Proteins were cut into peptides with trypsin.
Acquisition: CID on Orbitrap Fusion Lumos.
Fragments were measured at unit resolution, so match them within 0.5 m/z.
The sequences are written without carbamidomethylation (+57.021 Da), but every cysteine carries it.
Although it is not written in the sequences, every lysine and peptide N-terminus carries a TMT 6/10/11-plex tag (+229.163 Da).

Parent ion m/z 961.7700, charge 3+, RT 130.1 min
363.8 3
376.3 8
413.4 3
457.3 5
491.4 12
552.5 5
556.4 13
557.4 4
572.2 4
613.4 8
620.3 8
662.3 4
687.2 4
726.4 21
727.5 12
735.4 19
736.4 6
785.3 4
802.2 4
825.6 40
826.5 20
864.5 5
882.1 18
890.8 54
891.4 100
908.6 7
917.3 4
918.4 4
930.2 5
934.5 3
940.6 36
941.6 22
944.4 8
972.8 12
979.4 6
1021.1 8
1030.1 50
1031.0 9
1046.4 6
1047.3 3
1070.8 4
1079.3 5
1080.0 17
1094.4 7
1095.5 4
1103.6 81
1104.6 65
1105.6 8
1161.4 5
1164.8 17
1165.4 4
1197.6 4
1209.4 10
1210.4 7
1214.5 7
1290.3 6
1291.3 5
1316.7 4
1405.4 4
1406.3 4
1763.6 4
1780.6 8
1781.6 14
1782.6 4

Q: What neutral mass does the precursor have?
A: Take the m/z, subtract 1.00728, multiply what remains by 3, and you get 2882.288 Da.

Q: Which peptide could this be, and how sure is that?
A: GGLVGLVDYPDDDEDDDEDEDK
Certainty: almost certain
Other possibilities: nothing close

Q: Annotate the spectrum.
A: {"376.3": "y1", "491.4": "y2", "620.3": "y3", "735.4": "y4", "864.5": "y5", "979.4": "y6", "1094.4": "y7", "1209.4": "y8", "1780.6": "y13", "890.8": "y13++", "972.8": "y14++", "1030.1": "y15++", "1164.8": "y18++", "457.3": "b3", "556.4": "b4", "613.4": "b5", "726.4": "b6", "825.6": "b7", "940.6": "b8", "1103.6": "b9", "882.1": "y13-H2O++", "557.4": "b4 isotope", "727.5": "b6 isotope", "736.4": "y4 isotope", "826.5": "b7 isotope", "941.6": "b8 isotope", "1095.5": "y7 isotope", "1104.6": "b9 isotope", "1210.4": "y8 isotope"}